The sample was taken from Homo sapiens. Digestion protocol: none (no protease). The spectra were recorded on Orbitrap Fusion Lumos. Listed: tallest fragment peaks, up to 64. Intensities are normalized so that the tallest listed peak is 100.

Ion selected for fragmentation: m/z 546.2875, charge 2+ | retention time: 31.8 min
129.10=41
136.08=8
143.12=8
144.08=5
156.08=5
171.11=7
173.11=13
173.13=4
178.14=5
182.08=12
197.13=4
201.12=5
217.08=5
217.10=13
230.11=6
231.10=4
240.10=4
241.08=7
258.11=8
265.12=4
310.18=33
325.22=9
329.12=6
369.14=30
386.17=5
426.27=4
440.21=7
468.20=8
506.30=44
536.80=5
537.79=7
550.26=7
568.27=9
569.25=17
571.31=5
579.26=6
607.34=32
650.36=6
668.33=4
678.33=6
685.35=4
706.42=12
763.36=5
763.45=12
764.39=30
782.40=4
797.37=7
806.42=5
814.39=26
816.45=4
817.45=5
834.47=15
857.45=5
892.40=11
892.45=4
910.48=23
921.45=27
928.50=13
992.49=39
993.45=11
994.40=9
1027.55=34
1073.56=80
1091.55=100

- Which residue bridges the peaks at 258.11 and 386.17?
  Taking the difference yields 128.06, in agreement with glutamine (Q), residue mass 128.06.

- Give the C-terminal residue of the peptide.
  The residue is tyrosine (Y).

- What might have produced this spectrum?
  #1 QEQVTPVKY, probable

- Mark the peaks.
  136.08 [imm(Y)], 182.08 [y1], 230.11 [a2], 240.10 [b2-H2O], 241.08 [b2-NH3], 258.11 [b2], 310.18 [y2], 325.22 [internal PVK], 369.14 [b3-NH3], 386.17 [b3], 426.27 [internal TPVK], 468.20 [b4-NH3], 506.30 [y4], 568.27 [b5-H2O], 569.25 [b5-NH3], 607.34 [y5], 706.42 [y6], 764.39 [b7-H2O], 782.40 [b7], 816.45 [y7-H2O], 817.45 [y7-NH3], 834.47 [y7]
Apparently also in the isolation window: VADKVHLM[+15.9949]Y (2+), giving 171.11 [b2], 329.12 [y2], 579.26 [y4], 650.36 [b6], 678.33 [y5], 763.45 [b7], 806.42 [y6], 910.48 [b8], 921.45 [y7]